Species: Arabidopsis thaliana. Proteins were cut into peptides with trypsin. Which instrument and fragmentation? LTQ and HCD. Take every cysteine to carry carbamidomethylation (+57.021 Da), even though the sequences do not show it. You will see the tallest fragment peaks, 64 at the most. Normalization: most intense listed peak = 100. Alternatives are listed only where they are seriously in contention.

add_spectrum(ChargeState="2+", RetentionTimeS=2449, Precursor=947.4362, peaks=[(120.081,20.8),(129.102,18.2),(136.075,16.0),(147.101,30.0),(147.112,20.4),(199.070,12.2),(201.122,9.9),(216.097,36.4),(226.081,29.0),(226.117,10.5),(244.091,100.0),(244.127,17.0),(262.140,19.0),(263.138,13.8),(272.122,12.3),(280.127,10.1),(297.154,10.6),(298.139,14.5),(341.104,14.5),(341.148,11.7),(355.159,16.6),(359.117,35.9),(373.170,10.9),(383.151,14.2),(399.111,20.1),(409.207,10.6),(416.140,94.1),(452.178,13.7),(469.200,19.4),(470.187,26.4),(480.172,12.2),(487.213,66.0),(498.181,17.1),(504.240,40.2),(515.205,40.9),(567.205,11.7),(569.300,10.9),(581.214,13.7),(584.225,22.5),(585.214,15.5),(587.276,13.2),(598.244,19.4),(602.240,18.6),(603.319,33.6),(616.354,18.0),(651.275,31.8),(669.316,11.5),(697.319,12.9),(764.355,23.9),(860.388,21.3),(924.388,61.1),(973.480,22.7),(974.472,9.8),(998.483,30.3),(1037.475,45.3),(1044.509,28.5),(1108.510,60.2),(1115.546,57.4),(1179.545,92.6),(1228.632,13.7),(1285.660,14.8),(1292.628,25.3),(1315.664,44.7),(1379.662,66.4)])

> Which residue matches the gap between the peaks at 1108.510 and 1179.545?
The step is 71.035; alanine (A) has residue mass 71.037 and matches it.

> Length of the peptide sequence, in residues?
17 amino acid residues.

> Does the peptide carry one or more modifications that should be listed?
Affirmative: oxidation on M13.

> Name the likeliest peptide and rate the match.
* NEDGVSIAALCLM[Oxidation]NQDK	near certain

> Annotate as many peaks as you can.
129.102 (y1-H2O); 147.112 (y1); 201.122 (SI internal); 216.097 (a2); 226.081 (b2-H2O); 244.091 (b2); 244.127 (y2-H2O); 262.140 (y2); 272.122 (DGV internal); 341.104 (b3-H2O); 359.117 (b3); 373.170 (y3-NH3); 399.111 (b4-NH3); 416.140 (b4); 487.213 (y4-NH3); 498.181 (b5-NH3); 504.240 (y4); 515.205 (b5); 584.225 (b6-H2O); 585.214 (b6-NH3); 587.276 (y5-CH4SO); 602.240 (b6); 651.275 (y5); 697.319 (b7-H2O); 764.355 (y6); 860.388 (y7-CH4SO); 924.388 (y7); 973.480 (y8-CH4SO); 1037.475 (y8); 1044.509 (y9-CH4SO); 1108.510 (y9); 1115.546 (y10-CH4SO); 1179.545 (y10); 1228.632 (y11-CH4SO); 1292.628 (y11); 1315.664 (y12-CH4SO); 1379.662 (y12)

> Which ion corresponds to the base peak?
The ion at m/z 244.091 is b2, corresponding to the first 2 residues (NE), charge 1+.

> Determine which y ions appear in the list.
y1, y2, y4, y5, y6, y7, y8, y9, y10, y11 and y12.